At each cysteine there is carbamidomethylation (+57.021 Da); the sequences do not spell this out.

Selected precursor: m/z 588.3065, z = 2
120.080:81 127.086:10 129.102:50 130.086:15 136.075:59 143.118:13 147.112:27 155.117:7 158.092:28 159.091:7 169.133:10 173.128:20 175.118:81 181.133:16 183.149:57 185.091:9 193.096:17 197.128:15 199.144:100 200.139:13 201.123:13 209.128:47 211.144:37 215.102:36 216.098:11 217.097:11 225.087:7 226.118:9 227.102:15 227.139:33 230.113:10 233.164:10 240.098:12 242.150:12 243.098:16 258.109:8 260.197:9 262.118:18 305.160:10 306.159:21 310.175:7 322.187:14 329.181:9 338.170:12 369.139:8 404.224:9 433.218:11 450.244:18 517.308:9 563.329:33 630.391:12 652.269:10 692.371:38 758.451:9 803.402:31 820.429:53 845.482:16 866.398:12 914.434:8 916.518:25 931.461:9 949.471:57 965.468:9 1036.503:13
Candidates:
1) [+26.0157]-LSEQELQFR | 0.85
2) none of these | 0.15
PTMs: an acetaldehyde adduct on the N-terminus
Share of listed intensity explained: 50%
Backbone bonds with an ion: 8 of 8
Protein's organism: Homo sapiens
Observed mass: 1174.598 Da
Stretches of unproven order: none
Identified fragments: 120.08 is immonium F, 158.09 is y1-17, 175.12 is y1, 199.14 is a2, 209.13 is b2-18, 227.14 is b2, 230.11 is internal EQ-28, 240.10 is internal EQ-18, 242.15 is internal LQ, 258.11 is internal EQ, 305.16 is y2-17, 322.19 is y2, 338.17 is b3-18, 433.22 is y3-17, 450.24 is y3, 563.33 is y4, 692.37 is y5, 803.40 is y6-17, 820.43 is y6, 931.46 is y7-18, 949.47 is y7, 1036.50 is y8

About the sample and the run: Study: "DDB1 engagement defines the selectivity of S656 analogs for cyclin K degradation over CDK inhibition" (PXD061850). The sample material stems from Homo sapiens. Proteins were cut into peptides with trypsin. Peptides were fragmented with HCD and the spectra were recorded on Q Exactive HF.